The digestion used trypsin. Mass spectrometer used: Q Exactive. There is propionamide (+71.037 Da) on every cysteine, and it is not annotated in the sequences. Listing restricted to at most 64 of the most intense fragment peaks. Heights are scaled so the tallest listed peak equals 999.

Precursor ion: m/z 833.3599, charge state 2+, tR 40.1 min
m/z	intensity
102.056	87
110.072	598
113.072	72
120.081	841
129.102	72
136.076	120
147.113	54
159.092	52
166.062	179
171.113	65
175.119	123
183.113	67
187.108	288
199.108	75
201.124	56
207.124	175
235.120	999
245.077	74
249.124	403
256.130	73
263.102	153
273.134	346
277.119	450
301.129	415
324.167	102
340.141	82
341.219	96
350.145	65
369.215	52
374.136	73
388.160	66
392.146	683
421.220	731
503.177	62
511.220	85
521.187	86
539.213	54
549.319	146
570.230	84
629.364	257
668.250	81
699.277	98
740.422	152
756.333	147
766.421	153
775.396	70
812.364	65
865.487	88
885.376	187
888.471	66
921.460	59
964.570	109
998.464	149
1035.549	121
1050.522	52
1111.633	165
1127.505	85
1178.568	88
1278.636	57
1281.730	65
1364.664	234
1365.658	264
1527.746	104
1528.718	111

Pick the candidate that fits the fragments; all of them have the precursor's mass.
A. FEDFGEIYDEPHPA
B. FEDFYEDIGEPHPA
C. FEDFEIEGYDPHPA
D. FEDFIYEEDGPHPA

C (FEDFEIEGYDPHPA). In terms of matched b and y ions, the counts are 7 for A, 7 for B, 10 for C and 7 for D.

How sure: secure
Labelled peaks: Imm-E = 102.056, Imm-H = 110.072, Imm-F = 120.081, Imm-Y = 136.076, y2 = 187.108, int. PH-CO = 207.124, int. PH = 235.120, int. ED = 245.077, a2 = 249.124, int. DF = 263.102, b2 = 277.119, y3 = 324.167, int. DPH = 350.145, b3-H2O = 374.136, b3 = 392.146, y4 = 421.220, a4 = 511.220, int. EDFE = 521.187, b4 = 539.213, y7 = 756.333, y8 = 885.376, y9 = 998.464, y10 = 1127.505